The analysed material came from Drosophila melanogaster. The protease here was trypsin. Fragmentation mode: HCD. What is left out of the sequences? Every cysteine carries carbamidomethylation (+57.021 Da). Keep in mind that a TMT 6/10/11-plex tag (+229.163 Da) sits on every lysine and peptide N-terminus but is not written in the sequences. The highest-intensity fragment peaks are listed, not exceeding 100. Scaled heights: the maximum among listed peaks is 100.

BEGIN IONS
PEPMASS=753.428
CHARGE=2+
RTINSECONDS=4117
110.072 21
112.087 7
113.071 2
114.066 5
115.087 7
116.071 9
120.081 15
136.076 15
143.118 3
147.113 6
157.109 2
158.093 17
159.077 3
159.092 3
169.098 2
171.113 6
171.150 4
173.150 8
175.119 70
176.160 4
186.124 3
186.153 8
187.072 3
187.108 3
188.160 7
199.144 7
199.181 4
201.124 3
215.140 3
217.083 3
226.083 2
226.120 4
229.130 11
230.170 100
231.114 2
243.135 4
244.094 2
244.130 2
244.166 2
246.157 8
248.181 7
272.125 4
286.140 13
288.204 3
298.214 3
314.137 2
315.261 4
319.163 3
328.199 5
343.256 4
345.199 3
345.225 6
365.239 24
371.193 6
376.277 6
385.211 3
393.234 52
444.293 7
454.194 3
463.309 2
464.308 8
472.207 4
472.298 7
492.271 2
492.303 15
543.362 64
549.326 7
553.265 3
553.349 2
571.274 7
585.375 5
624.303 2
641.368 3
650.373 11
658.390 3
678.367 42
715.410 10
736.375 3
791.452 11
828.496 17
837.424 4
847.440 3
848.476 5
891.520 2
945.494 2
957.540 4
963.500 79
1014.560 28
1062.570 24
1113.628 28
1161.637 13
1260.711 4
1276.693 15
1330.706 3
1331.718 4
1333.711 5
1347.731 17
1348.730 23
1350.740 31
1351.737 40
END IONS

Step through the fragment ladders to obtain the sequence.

Taking the precursor at m/z 753.428 with its charge of 2+, we get a neutral mass of 1504.841 Da.

In the y series, reading runs from the C-terminus and begins at water plus a proton (19.018):
y1 175.119: +156.101 = R
y2 246.157: +71.038 = A
y3 345.225: +99.068 = V
y4 444.293: +99.068 = V
y5 543.362: +99.069 = V
y6 658.390: +115.028 = D
y7 715.410: +57.020 = G
y8 828.496: +113.086 = L/I
y9 957.540: +129.044 = E
y10 1014.560: +57.020 = G
y11 1113.628: +99.068 = V
Last y -> MH+ (whole peptide): 392.22 = Y with the terminal +229.16

Start at 1.007 (a proton) and follow the b series from the N-terminus:
b1 393.234: +392.227 = Y with the terminal +229.16
b2 492.303: +99.069 = V
b3 549.326: +57.023 = G
b4 678.367: +129.041 = E
b5 791.452: +113.085 = L/I
b6 848.476: +57.024 = G
b7 963.500: +115.024 = D
b8 1062.570: +99.070 = V
b9 1161.637: +99.067 = V
b10 1260.711: +99.074 = V
Beyond the last b ion, up to the whole peptide (MH+, less water): 227.13 = a gap that could be A + R, or L/I + N, or Q + V

So the match is YVGEIGDVVVAR, and its mass works out to 1504.845 Da. The mass differences alone cannot distinguish L from I.

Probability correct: 0.99
Ions assigned: immonium R-NH3 at 112.087, immonium Y at 136.076, internal-IG-CO at 143.118, y1-H2O at 157.109, y1-NH3 at 158.093, internal-GE-CO at 159.077, internal-IG at 171.113, internal-VV-CO at 171.150, y1 at 175.119, internal-GE at 187.072, internal-VV at 199.144, internal-EI-CO at 215.140, y2-NH3 at 229.130, intact tag at 230.170, internal-EI at 243.135, y2 at 246.157, internal-GDV at 272.125, internal-VGE at 286.140, internal-VVV at 298.214, y3-NH3 at 328.199, y3 at 345.225, a1 at 365.239, internal-GDVV at 371.193, internal-IGDV at 385.211, b1 at 393.234, y4 at 444.293, a2 at 464.308, b2 at 492.303, y5 at 543.362, b3 at 549.326, y6-NH3 at 641.368, a4 at 650.373, y6 at 658.390, b4 at 678.367, y7 at 715.410, b5 at 791.452, y8 at 828.496, b6 at 848.476, b7-H2O at 945.494, y9 at 957.540, b7 at 963.500, y10 at 1014.560, b8 at 1062.570, y11 at 1113.628, b9 at 1161.637, b10 at 1260.711